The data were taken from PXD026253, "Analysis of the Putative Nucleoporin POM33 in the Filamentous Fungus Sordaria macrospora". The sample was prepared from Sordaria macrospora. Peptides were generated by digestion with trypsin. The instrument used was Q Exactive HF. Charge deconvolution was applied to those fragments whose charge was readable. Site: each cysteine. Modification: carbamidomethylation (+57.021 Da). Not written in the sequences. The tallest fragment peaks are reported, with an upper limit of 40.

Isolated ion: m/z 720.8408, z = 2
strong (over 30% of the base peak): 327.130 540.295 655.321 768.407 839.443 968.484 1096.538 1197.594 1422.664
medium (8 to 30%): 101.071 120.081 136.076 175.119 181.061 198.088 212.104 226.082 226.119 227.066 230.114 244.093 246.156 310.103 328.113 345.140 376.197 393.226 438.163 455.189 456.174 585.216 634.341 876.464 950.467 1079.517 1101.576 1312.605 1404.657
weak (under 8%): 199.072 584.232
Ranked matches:
* QDTQEAIDFFAR, firm, 99%
Calculated monoisotopic mass: 1439.6681 Da | From protein: alcohol dehydrogenase (SMACR_02442, A0A8S8ZTK0) | Position in protein: 305-316 | Taxon: Sordaria macrospora | Neutral mass: 1439.667 Da | Stretches of unproven order: Q1-D2
Labelled peaks: 839.443 [y7]; 968.484 [y8]; 540.295 [y4]; 655.321 [y5]; 768.407 [y6]; 1197.594 [y10]; 327.130 [b3-18]; 1096.538 [y9]; 244.093 [b2]; 175.119 [y1]; 585.216 [b5-17]; 226.082 [b2-18]; 328.113 [b3-17]; 345.140 [b3]; 227.066 [b2-17]; 230.114 [int. TQ]; 1079.517 [y9-17]; 393.226 [y3]; 950.467 [y8-18]; 456.174 [b4-17]; 120.081 [imm. F]; 101.071 [a1]; 455.189 [b4-18]; 376.197 [y3-17]; 246.156 [y2]; 212.104 [int. TQ-18]; 584.232 [b5-18]